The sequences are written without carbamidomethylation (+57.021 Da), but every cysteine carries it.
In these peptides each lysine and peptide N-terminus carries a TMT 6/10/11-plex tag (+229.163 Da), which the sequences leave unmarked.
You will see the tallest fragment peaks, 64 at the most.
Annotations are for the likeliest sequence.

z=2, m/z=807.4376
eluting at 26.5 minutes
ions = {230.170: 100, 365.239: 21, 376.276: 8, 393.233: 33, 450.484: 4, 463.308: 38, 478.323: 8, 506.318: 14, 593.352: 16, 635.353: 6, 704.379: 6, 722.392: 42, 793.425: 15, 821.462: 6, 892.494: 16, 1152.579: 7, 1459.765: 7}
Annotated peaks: 230.170 = intact tag, 365.239 = a1, 376.276 = y1, 393.233 = b1, 463.308 = y2, 478.323 = a2, 506.318 = b2, 593.352 = b3, 635.353 = y4, 704.379 = b4-H2O, 722.392 = b4, 793.425 = y6, 821.462 = b5, 892.494 = b6
Best hit: YLSEVASGDSK (confident)
Modified residues: only the fixed ones; Error: -6.7 ppm; Matched intensity: 95%; Backbone bonds with an ion: 9 of 10

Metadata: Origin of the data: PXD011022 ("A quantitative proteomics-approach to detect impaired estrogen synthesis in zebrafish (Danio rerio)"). Source organism: Danio rerio. Experimental condition: material: testis; time: 21 days exposure. Enzyme used for proteolysis: trypsin. MS instrument: Q Exactive.